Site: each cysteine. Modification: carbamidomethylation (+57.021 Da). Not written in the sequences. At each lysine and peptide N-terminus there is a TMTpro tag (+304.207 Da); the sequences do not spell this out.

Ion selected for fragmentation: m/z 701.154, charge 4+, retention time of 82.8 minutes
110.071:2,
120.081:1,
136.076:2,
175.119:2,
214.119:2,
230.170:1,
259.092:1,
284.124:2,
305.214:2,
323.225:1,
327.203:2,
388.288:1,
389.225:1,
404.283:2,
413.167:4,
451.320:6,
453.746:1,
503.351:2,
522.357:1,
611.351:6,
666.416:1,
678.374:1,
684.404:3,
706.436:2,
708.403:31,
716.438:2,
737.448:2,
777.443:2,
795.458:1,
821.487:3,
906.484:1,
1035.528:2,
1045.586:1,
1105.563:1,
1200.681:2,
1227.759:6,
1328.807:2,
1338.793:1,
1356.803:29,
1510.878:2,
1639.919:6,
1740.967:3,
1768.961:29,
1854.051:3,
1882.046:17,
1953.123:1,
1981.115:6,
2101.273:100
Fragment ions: {"451.320": "y1", "611.351": "y2", "708.403": "y3", "821.487": "y4", "404.283": "b1", "503.351": "b2", "666.416": "b3", "795.458": "b4", "1227.759": "b5", "1356.803": "b6", "1510.878": "b8", "1639.919": "b9", "1768.961": "b10", "1882.046": "b11", "1981.115": "b12", "777.443": "b4-H2O", "1338.793": "b6-H2O", "1328.807": "a6", "1740.967": "a10", "1854.051": "a11", "1953.123": "a12", "259.092": "int. EE", "284.124": "int. EPG", "413.167": "int. EPGE", "136.076": "imm Y", "305.214": "whole tag"}
Best hit: VVYEKEPGEELVIPCK
Confidence in the match: 0.99
Modifications: only the fixed ones
Chemical formula: C109[13C]21H212N22[15N]6O36S
Theoretical neutral mass: 2800.5866 Da
Share of listed intensity explained: 56%
Bonds covered: 14 of 15
Neutral mass: 2800.587 Da
Order not fixed by the main ion series: P7-G8

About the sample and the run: Material from Rattus norvegicus was analysed. Sample conditions: material: hippocampus; time: young adult (8 weeks old at start); tmt mix: ethanol gavage and water gavage rats; fraction: 3. Digestion enzyme: trypsin. Acquisition instrument: Q Exactive HF.